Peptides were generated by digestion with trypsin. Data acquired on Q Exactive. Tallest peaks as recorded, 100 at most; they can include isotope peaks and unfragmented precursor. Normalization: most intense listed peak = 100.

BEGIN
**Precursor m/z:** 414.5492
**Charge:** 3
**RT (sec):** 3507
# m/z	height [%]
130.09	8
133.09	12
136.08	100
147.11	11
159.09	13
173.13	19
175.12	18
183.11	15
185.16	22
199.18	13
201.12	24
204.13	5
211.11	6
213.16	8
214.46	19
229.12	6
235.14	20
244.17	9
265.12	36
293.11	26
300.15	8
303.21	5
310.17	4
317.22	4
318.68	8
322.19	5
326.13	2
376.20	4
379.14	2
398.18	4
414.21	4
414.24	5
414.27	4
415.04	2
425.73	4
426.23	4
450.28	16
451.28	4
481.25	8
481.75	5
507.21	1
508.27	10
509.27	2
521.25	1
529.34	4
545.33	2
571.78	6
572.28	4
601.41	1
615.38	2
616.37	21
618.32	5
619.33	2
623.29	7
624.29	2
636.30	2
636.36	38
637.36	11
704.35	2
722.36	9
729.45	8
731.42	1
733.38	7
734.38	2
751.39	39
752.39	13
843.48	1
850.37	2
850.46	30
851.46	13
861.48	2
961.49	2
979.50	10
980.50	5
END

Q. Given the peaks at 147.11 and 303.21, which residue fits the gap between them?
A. The spacing of 156.10 matches arginine (R), whose residue mass is 156.10.

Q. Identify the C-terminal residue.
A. Lysine, symbol K.

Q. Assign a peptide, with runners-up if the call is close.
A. VYQ(deam)VN(deam)WFRK [99%]

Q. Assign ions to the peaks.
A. 136.08 = imm. Y; 751.39 = y5; 636.36 = y4; 265.12 = internal YQ(deam)-CO; 850.46 = y6; 293.11 = internal YQ(deam); 201.12 = internal Q(deam)V-CO; 235.14 = a2; 450.28 = y3; 851.46 = y6 13C; 752.39 = y5 13C; 159.09 = imm. W; 147.11 = y1; 637.36 = y4 13C; 979.50 = y7; 318.68 = y4 2+; 130.09 = y1-NH3; 571.78 = y8 2+; 229.12 = internal Q(deam)V; 980.50 = y7 13C; 303.21 = y2; 425.73 = y6 2+; 310.17 = y4-NH3 2+; 451.28 = y3 13C; 572.28 = y8 2+ 13C; 376.20 = y5 2+; 426.23 = y6 2+ 13C; 507.21 = internal YQ(deam)VN(deam)

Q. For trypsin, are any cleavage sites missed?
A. The sequence shows 1: after R8.

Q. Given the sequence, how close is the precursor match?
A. That is an error of +1.4 ppm, since the calculated m/z is 414.5486.